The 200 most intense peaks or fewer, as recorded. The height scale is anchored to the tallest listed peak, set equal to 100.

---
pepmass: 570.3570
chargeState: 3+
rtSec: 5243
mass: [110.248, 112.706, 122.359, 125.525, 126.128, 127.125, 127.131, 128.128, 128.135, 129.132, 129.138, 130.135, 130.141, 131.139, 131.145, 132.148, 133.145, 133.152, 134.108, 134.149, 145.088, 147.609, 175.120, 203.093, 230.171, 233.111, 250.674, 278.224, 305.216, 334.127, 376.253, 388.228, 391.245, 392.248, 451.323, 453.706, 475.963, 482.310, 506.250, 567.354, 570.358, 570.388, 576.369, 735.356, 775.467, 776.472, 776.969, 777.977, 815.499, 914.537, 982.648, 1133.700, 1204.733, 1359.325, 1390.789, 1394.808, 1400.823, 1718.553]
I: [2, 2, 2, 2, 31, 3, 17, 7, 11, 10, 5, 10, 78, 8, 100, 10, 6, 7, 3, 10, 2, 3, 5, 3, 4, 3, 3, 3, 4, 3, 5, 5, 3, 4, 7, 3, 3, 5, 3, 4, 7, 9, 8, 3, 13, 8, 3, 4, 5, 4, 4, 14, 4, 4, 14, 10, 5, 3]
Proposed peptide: (tmtpro)-SLAPAAISSK(tmtpro)R 99%
Formula: C63[13C]14H135N17[15N]4O21
Monoisotopic mass: 1708.0492 Da
Bond coverage: 6 of 10
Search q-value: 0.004
Protein match: Protein bassoon (Bsn, O88737)
Taxon: Mus musculus
Order taken from the database: P4-A6, S8-K10
Peaks accounted for:
reporter	126.13
reporter	127.13
reporter	127.13
reporter	128.13
reporter	128.14
reporter	129.13
reporter	129.14
reporter	130.14
reporter	130.14
reporter	131.14
reporter	131.15
reporter	132.15
reporter	133.15
reporter	133.15
reporter	134.15
y1+	175.12
intact tag	305.22
y4++	391.25
b1+	392.25
y8++	567.35
p+++	570.36
b3+	576.37
b6+	815.50
y8+	1133.70
y9+	1204.73

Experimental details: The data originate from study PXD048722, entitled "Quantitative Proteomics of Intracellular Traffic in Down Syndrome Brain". Organism of origin: Mus musculus. Cortex synaptic (Triton-insoluble) fraction; urea/thiourea extraction, barocycler trypsin digestion, TMTpro 16plex labelling, high-pH reversed-phase fractionation with concatenation; nanoLC C18 on Orbitrap Eclipse with FAIMS (CV -45/-60/-75), HCD MS2. Sample details: strain: Ts65Dn x B6C3F1 offspring; material: cerebral cortex synaptic fraction; extract: Triton-insoluble synaptic fraction. Enzyme: trypsin.